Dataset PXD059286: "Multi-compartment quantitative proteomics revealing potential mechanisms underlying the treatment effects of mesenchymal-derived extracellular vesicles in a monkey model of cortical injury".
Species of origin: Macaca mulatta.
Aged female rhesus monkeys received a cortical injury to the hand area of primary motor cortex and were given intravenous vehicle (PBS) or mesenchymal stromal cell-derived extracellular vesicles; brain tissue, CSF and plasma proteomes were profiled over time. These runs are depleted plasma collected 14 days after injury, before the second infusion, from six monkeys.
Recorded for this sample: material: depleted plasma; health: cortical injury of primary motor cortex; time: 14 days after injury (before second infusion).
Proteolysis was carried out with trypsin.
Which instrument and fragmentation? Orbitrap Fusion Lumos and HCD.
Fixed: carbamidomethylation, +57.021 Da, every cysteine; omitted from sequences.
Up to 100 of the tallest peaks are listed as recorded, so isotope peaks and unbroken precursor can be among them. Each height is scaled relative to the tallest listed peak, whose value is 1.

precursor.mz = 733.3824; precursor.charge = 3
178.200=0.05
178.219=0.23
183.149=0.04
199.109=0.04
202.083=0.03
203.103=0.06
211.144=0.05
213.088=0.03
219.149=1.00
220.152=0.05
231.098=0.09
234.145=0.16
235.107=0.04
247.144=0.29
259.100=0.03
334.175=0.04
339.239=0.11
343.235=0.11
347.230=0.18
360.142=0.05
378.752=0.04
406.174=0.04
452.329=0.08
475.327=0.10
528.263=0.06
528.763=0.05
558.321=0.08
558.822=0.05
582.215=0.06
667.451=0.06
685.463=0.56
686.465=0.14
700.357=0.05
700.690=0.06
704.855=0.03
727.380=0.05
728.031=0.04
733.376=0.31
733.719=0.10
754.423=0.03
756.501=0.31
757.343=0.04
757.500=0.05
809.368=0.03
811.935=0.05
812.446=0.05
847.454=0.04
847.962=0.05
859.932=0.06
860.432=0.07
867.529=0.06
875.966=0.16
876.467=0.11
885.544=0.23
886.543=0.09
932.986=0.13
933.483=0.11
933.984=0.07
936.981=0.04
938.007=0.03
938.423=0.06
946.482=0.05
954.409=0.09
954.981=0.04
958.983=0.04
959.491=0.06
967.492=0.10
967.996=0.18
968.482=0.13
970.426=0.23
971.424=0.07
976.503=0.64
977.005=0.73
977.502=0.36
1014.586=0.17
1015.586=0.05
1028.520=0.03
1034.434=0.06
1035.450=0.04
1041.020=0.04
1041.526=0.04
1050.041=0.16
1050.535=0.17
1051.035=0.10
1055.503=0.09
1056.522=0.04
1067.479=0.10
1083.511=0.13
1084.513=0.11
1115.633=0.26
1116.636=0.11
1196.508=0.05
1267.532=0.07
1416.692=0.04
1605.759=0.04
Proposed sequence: VFSNGADLSGITEEAPLKLSK and a sodium ion in place of a proton (+21.982 Da), position not fixed by the fragments
Estimated confidence: very likely
Fragment annotation:
234.145: y2
347.230: y3
475.327: y4
685.463: y6
343.235: y6 2+
756.501: y7
378.752: y7 2+
885.544: y8
1014.586: y9
1115.633: y10
558.321: y10 2+
811.935: y15 2+
847.454: y16 2+
875.966: y17 2+
932.986: y18 2+
976.503: y19 2+
1050.041: y20 2+
700.357: y20 3+
247.144: b2
334.175: b3
970.426: b10
1083.511: b11
667.451: y6-H2O
867.529: y8-H2O
967.492: y19-H2O 2+
967.996: y19-NH3 2+
219.149: a2
727.380: precursor-H2O 3+
183.149: int(PL-CO)
202.083: int(SN)
203.103: int(TE-CO)
211.144: int(PL)
213.088: int(TE-H2O)
231.098: int(TE)
235.107: int(FS)
339.239: int(PLK)
360.142: int(TEE)
406.174: int(FSNG)
220.152: a2 isotope
558.822: y10 2+ isotope
686.465: y6 isotope
700.690: y20 3+ isotope
757.500: y7 isotope
847.962: y16 2+ isotope
876.467: y17 2+ isotope
886.543: y8 isotope
933.483: y18 2+ isotope
933.984: y18 2+ 2nd isotope
971.424: b10 isotope
977.005: y19 2+ isotope
977.502: y19 2+ 2nd isotope
1015.586: y9 isotope
1050.535: y20 2+ isotope
1051.035: y20 2+ 2nd isotope
1084.513: b11 isotope
1116.636: y10 isotope